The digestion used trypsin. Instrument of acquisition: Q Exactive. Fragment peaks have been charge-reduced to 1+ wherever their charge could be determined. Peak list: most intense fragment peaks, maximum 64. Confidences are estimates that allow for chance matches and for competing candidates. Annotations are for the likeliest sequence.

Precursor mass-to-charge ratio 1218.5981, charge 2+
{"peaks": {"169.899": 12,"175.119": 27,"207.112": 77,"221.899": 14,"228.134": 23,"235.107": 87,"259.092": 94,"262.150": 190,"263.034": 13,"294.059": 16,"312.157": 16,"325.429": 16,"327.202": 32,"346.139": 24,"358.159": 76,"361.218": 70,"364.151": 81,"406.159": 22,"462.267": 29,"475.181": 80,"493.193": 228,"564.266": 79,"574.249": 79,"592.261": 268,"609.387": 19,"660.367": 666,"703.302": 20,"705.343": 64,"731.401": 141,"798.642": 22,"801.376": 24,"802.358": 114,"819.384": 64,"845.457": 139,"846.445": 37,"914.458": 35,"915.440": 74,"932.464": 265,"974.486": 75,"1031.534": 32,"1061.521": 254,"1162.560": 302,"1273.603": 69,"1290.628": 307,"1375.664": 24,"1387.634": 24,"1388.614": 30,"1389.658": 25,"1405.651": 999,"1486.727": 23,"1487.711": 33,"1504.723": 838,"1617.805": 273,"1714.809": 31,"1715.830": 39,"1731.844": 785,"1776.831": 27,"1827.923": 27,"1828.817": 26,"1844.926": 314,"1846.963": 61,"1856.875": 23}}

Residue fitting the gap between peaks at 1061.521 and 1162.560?
Peak-to-peak difference 101.039; matches threonine (T), residue mass 101.048.

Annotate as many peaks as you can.
175.12: y1; 207.11: a2; 228.13: int. IN; 235.11: b2; 259.09: int. EE; 262.15: y2; 327.20: int. VIN; 346.14: b3-H2O; 358.16: int. EEV; 361.22: y3; 364.15: b3; 406.16: int. FEE; 462.27: y4; 475.18: b4-H2O; 493.19: b4; 564.27: a5; 574.25: b5-H2O; 592.26: b5; 660.37: y6; 705.34: b6; 731.40: y7; 801.38: b7-H2O; 802.36: b7-NH3; 819.38: b7; 845.46: y8; 914.46: b8-H2O; 915.44: b8-NH3; 932.46: b8; 974.49: y9; 1031.53: b9; 1061.52: y10; 1162.56: y11; 1273.60: y12-NH3; 1290.63: y12; 1375.66: b12; 1387.63: y13-H2O; 1388.61: y13-NH3; 1405.65: y13; 1486.73: y14-H2O; 1487.71: y14-NH3; 1504.72: y14; 1617.81: y15; 1714.81: y16-NH3; 1731.84: y16; 1776.83: b16; 1827.92: y17-NH3; 1844.93: y17; 1856.88: b17-NH3

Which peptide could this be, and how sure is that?
SFEEVINLVDQTSENAPTTVSR (high)